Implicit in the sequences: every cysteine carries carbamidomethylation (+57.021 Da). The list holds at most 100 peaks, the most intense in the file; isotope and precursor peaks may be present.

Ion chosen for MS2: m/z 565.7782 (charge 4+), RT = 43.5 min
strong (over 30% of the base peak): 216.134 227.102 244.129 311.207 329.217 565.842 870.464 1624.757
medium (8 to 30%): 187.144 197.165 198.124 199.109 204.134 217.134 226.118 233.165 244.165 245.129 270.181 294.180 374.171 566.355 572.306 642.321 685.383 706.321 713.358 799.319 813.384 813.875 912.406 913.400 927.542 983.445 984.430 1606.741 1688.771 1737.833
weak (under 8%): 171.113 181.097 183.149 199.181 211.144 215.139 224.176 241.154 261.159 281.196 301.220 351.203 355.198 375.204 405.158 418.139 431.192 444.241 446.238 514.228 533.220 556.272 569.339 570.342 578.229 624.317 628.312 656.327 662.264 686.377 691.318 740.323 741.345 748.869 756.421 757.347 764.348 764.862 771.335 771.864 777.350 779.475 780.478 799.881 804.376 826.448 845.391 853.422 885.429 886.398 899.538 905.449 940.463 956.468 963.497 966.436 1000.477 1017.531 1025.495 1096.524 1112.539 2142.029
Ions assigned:
m/z 198.124: b2-H2O+
m/z 199.109: b2-NH3+
m/z 216.134: b2+
m/z 226.118: y2-H2O+
m/z 227.102: y2-NH3+
m/z 244.129: y2+
m/z 301.220: a3+
m/z 311.207: b3-H2O+
m/z 329.217: b3+
m/z 374.171: internal-PFE
m/z 405.158: internal-PFC
m/z 418.139: internal-CQE
m/z 431.192: internal-PFEG
m/z 533.220: internal-PFCQ
m/z 578.229: internal-PFEGM[Oxidation]
m/z 656.327: b11++
m/z 757.347: y7-CH4SO+
m/z 799.319: internal-PFCQEH
m/z 966.436: y16++
m/z 1000.477: b17-NH3++
Peptide call: SKLPFCQEHLAKPFEGM[Oxidation]PQ 60%

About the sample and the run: The sample material stems from Sordaria macrospora. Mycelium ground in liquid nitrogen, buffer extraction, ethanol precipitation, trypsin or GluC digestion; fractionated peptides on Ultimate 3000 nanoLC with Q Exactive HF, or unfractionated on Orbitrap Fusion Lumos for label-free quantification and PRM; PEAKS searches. Recorded for this sample: strain: R19027 (wild type); genotype: wild type; genome: PRJNA391581; material: mycelium; time: 7 days; medium: BMM liquid medium; method: trypsin digestion, pH 8. Proteins were digested with trypsin.